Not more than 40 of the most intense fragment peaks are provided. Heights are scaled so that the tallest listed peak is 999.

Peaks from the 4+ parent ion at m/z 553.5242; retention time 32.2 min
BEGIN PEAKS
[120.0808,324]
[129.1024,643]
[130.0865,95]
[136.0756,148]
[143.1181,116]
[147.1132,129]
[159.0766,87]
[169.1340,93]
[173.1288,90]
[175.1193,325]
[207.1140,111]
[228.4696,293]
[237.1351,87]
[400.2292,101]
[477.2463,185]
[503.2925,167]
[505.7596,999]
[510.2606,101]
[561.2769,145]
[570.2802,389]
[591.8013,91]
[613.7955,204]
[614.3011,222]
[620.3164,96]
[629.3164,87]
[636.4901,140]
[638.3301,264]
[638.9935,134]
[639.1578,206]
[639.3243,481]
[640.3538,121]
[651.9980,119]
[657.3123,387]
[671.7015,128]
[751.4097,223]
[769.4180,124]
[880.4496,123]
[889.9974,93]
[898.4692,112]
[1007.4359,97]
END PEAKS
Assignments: 175.1193 = y1, 400.2292 = y4, 477.2463 = y10++, 505.7596 = y11++, 570.2802 = y12++, 613.7955 = y13++, 657.3123 = y14++, 769.4180 = b7, 898.4692 = b8, 561.2769 = y12-H2O++, 510.2606 = b4-H2O, 638.3301 = b6-H2O, 751.4097 = b7-H2O, 880.4496 = b8-H2O, 614.3011 = y13++ isotope
Top candidate: EEIRAGLESSEGGGGPERPGAR [90%]
Molecular formula: C89H147N31O35
Monoisotopic mass: 2210.0676 Da
Matched intensity: 48%
Bonds covered: 8 of 21
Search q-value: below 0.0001
Taxon: Homo sapiens
Order taken from the database: E1-L7, G13-R18, P19-A21

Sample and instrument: Sample origin: Homo sapiens. Conditions of this sample: strain: HEK-293T; material: nuclear extract; extract: mNeonGreen-Trap immunoprecipitation. The digest was prepared with trypsin. The mass spectrometer used was Orbitrap Exploris 480, with HCD as the fragmentation method.